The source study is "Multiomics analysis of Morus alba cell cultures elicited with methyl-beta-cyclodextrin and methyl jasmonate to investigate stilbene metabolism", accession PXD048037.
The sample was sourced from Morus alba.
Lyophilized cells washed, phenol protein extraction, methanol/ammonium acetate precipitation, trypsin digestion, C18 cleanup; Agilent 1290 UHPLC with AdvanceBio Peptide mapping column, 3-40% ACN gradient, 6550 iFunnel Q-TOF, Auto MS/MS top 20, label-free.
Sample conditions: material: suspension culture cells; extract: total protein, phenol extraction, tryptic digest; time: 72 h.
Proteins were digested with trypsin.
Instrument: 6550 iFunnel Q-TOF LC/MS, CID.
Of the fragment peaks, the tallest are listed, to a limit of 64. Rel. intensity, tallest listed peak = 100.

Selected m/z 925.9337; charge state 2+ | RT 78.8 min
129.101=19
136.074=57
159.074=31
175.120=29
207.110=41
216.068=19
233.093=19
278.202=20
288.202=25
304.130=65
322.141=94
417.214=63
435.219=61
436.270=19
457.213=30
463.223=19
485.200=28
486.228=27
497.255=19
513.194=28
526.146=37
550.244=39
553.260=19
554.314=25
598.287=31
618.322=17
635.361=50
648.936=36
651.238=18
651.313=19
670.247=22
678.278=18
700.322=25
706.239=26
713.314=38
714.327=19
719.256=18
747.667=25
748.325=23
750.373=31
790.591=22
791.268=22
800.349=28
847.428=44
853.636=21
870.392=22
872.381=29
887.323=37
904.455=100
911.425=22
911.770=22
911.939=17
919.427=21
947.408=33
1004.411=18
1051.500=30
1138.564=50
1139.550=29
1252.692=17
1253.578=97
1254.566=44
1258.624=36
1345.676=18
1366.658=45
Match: YSAYLDSFGPDEAFLR
Est. probability: 99%
Modified residues: none
Elemental formula: C86H119N19O27
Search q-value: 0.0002
Protein: Succinate dehydrogenase subunit 5 (L484_003374, W9QQ76)
Residues whose order the peaks leave open: Y1-A3, E12-F14
Interpreted peaks: 136.074: Y immonium | 159.074: int SA | 175.120: y1 | 233.093: b2-H2O | 288.202: y2 | 304.130: b3-H2O | 322.141: b3 | 485.200: b4 | 598.287: b5 | 618.322: y5-NH3 | 635.361: y5 | 713.314: b6 | 750.373: y6 | 800.349: b7 | 847.428: y7 | 904.455: y8 | 947.408: b8 | 1051.500: y9 | 1138.564: y10 | 1253.578: y11 | 1366.658: y12